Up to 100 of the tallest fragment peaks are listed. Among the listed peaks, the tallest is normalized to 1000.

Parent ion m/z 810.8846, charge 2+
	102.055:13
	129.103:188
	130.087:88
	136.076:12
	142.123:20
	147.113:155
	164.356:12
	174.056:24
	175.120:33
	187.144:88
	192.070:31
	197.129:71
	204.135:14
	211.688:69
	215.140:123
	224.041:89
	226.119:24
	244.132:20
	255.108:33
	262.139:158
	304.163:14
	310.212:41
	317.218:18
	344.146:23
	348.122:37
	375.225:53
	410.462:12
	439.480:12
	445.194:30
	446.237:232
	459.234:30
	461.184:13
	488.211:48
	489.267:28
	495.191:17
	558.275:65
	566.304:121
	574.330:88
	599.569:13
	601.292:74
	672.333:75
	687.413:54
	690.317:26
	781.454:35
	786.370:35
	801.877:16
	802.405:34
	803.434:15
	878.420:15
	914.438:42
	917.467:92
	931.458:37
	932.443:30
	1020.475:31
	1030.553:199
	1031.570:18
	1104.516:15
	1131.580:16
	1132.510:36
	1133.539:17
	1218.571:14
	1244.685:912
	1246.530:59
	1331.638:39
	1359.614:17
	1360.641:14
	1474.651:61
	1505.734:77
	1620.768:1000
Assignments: 147.113 is y1 | 262.139 is y2 | 375.225 is y3 | 489.267 is y4 | 1020.475 is y8 | 1133.539 is y9 | 1505.734 is y12 | 488.211 is b4 | 601.292 is b5 | 672.333 is b6 | 786.370 is b7 | 914.438 is b8 | 1132.510 is b9 | 1246.530 is b10 | 1359.614 is b11 | 1474.651 is b12 | 129.103 is y1-H2O | 130.087 is y1-NH3 | 244.132 is y2-H2O | 690.317 is y5-NH3 | 558.275 is y9-H2O²⁺ | 1331.638 is y11-H2O | 255.108 is b2-NH3 | 801.877 is p-H2O²⁺ | 1620.768 is p | 102.055 is imm(E)
Best match: DRSEIANQW[Dioxidation]NLDK (90%)
Modifications: dioxidation on W9; Theoretical neutral mass: 1619.7540 Da; Bonds covered: 10 of 12; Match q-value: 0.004; Source protein: Glycerol kinase (glpK, P18157); Organism: Bacillus subtilis; Observed mass: 1619.755 Da

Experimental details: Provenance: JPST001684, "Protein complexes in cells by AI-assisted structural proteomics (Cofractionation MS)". The specimen is from Bacillus subtilis subsp. subtilis str. 168. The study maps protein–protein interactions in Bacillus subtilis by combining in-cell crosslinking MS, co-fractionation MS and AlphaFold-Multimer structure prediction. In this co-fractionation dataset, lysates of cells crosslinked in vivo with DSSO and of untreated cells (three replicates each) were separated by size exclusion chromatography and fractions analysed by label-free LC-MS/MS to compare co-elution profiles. Sample conditions: strain: 168. Proteolytic enzyme: trypsin. The measurements were made on Q Exactive.